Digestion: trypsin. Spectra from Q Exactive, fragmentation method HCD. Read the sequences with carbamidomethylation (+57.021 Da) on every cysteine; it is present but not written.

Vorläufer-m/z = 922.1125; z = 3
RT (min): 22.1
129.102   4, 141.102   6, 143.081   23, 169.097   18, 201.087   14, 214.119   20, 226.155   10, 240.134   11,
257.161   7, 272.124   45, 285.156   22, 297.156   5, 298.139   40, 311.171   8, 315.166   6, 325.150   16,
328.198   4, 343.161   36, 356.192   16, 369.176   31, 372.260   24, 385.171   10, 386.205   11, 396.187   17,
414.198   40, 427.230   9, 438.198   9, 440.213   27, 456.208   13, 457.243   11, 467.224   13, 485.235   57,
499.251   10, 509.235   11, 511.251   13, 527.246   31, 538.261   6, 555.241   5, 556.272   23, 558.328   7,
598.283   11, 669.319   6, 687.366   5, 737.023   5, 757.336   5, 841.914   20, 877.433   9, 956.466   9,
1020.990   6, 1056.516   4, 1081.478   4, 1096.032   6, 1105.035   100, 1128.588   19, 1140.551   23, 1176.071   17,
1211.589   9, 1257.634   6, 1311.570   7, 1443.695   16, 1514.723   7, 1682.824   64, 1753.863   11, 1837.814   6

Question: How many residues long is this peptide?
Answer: Residue count: 29.

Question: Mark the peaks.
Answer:
m/z 129.102: y1-H2O+
m/z 141.102: internal-AP-CO
m/z 143.081: b2+
m/z 169.097: internal-AP
m/z 201.087: internal-AE
m/z 214.119: internal-AAA
m/z 226.155: internal-PK
m/z 240.134: internal-AAP
m/z 272.124: b3+
m/z 285.156: internal-AAAA
m/z 297.156: internal-PAAG
m/z 298.139: internal-PAE
m/z 311.171: internal-AAAP
m/z 315.166: a4+
m/z 325.150: b4-H2O+
m/z 343.161: b4+
m/z 369.176: internal-APAE
m/z 372.260: y3+
m/z 385.171: internal-PAES
m/z 386.205: a5+
m/z 396.187: b5-H2O+
m/z 414.198: b5+
m/z 456.208: internal-PAESA
m/z 457.243: a6+
m/z 467.224: b6-H2O+
m/z 485.235: b6+
m/z 527.246: internal-PAESAA
m/z 538.261: b7-H2O+
m/z 555.241: internal-PAAGEE
m/z 556.272: b7+
m/z 558.328: y5+
m/z 687.366: y6+
m/z 841.914: y16++
m/z 877.433: y17++
m/z 956.466: y19++
m/z 1020.990: y20++
m/z 1056.516: y21++
m/z 1096.032: y22-H2O++
m/z 1105.035: y22++
m/z 1128.588: y10+
m/z 1140.551: y23++
m/z 1176.071: y24++
m/z 1211.589: y25++
m/z 1257.634: y11+
m/z 1443.695: y13+
m/z 1514.723: y14+
m/z 1682.824: y16+
m/z 1753.863: y17+

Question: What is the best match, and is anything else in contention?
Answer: {"AAEAAAAPAESAAPAAGEEPSKEEGEPKK": "almost certain"}

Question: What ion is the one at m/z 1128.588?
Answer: Peak at m/z 1128.588, assigned y10+: the last 10 residues (PSKEEGEPKK), charge 1+.

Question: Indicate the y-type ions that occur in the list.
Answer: y3, y5, y6, y10, y11, y13, y14, y16, y17, y19, y20, y21, y22, y23, y24 and y25.